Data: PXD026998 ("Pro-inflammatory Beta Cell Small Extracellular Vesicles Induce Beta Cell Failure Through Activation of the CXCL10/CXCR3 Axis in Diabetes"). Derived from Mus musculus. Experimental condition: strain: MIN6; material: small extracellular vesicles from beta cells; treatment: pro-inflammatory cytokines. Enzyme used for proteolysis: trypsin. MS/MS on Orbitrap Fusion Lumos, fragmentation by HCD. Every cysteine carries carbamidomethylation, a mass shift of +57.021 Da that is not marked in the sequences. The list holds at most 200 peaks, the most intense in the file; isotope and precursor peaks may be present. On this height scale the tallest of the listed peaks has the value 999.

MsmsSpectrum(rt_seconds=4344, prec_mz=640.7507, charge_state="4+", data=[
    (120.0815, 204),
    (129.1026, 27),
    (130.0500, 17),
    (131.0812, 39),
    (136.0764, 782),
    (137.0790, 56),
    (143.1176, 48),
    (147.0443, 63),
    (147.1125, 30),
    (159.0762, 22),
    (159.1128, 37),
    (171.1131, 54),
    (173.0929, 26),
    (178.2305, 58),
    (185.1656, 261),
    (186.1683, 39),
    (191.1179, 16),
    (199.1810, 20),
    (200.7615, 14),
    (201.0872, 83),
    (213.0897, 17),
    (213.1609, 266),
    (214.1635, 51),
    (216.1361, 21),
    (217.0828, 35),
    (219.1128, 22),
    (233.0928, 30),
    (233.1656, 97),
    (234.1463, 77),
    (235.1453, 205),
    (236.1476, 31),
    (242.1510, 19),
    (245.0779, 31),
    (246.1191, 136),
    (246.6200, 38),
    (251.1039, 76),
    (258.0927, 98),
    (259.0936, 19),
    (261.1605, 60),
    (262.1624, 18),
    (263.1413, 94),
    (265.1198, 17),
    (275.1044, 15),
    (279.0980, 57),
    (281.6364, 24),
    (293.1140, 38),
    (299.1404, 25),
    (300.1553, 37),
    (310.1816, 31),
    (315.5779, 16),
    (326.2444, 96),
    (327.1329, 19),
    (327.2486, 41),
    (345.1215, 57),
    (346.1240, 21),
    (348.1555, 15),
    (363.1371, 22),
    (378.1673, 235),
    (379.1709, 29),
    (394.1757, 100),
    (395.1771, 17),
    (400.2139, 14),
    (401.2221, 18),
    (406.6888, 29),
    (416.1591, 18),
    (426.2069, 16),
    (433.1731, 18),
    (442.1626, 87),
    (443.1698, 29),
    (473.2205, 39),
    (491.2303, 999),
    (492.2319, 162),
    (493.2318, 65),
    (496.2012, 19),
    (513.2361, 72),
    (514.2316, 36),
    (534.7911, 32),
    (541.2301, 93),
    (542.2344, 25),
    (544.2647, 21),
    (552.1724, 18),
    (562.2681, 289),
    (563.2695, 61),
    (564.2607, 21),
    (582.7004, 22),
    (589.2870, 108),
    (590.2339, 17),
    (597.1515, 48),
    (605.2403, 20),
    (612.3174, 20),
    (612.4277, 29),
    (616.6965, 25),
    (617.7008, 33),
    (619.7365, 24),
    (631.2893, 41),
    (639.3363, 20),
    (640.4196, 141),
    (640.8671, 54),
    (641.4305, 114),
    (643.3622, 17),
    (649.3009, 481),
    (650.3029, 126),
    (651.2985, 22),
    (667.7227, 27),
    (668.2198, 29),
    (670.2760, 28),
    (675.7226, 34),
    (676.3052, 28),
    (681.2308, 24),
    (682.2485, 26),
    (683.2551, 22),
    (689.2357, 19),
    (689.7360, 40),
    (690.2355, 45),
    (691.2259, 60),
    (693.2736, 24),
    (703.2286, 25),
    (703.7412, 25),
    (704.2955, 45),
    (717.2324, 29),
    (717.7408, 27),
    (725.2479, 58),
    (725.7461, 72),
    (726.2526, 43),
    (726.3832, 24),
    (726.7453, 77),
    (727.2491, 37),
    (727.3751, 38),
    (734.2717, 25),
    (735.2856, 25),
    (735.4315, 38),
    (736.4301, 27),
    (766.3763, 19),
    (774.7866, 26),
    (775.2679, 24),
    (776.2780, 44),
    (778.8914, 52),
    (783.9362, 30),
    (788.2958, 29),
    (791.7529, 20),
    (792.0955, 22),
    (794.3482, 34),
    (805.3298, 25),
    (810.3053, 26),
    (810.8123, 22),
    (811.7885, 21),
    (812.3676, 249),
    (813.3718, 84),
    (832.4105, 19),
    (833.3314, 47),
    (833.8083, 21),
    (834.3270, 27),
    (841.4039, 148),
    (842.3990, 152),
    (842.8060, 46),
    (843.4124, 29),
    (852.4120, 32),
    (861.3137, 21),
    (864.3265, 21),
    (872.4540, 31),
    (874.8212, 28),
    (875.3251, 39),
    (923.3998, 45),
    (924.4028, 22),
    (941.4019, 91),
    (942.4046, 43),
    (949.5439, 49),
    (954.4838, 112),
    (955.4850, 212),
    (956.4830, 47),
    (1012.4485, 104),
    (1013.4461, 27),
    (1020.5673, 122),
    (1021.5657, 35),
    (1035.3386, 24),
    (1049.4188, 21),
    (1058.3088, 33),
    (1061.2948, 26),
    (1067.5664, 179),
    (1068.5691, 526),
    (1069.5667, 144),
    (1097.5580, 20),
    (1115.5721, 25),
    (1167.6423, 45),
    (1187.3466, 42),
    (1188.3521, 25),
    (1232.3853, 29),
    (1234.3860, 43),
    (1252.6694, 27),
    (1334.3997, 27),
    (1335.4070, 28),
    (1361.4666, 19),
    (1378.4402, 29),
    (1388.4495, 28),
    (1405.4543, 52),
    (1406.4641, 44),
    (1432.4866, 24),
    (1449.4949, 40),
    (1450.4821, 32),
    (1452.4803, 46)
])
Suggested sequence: VYDYYETDEFAVAEYSAPCSK, carrying an iron(III) ion in place of three protons (+52.911 Da) at an undetermined site
Assignment confidence: 90%
Protein match: Alpha-2-macroglobulin (A2M, Q7SIH1) | Residues: 1485-1505 | Observed mass: 2558.974 Da
Ions assigned: y1 +K 147.1125 | y2 +S 234.1463 | y3 +C 394.1757 | y4 +P 491.2303 | y4++ 246.1191 | y5 +A 562.2681 | y5++ 281.6364 | y6 +S 649.3009 | y7 +Y 812.3676 | y7++ 406.6888 | y8 +E 941.4019 | y9 +A 1012.4485 | y15++ 864.3265 | b2 +VY 263.1413 | b3 +D 378.1673 | b4 +Y 541.2301 | b5 +Y 704.2955 | b6 +E 833.3314 | b8 +TD 1049.4188 | b10 +E(fe)F 1378.4402 | b11 +A 1449.4949 | y1-H2O 129.1026 | y2-H2O 216.1361 | y4-H2O 473.2205 | y5-H2O 544.2647 | y6-H2O 631.2893 | y7-H2O 794.3482 | y8-H2O 923.3998 | a2 235.1453 | a4 513.2361 | a5 676.3052 | internal-SA-CO 131.0812 | internal-AV-CO 143.1176 | internal-SA 159.0762 | internal-AV 171.1131 | internal-AE-CO 173.0929 | internal-FA-CO 191.1179 | internal-AE 201.0872 | internal-TD 217.0828 | internal-FA 219.1128 | internal-YS-H2O 233.0928 | internal-AVA 242.1510 | internal-YS 251.1039 | internal-PC 258.0927 | internal-YE-CO 265.1198 | internal-YE-H2O 275.1044 | internal-YD 279.0980 | internal-YE 293.1140 | internal-YY-CO 299.1404 | internal-VAE 300.1553 | internal-YY 327.1329 | internal-PCS 345.1215 | internal-ETD 346.1240 | internal-SAPC 416.1591 | internal-YDY 442.1626 | Imm-F 120.0815 | Imm-Y 136.0764 | Imm-Y M+1 137.0790 | a2 M+1 236.1476 | y4++ M+1 246.6200 | internal-PC M+1 259.0936 | b3 M+1 379.1709 | y3 M+1 395.1771 | internal-YDY M+1 443.1698 | y4 M+1 492.2319 | y4 M+2 493.2318 | b4 M+1 542.2344 | y5 M+1 563.2695 | y6 M+1 650.3029 | y7 M+1 813.3718 | y8-H2O M+1 924.4028 | y8 M+1 942.4046 | y9 M+1 1013.4461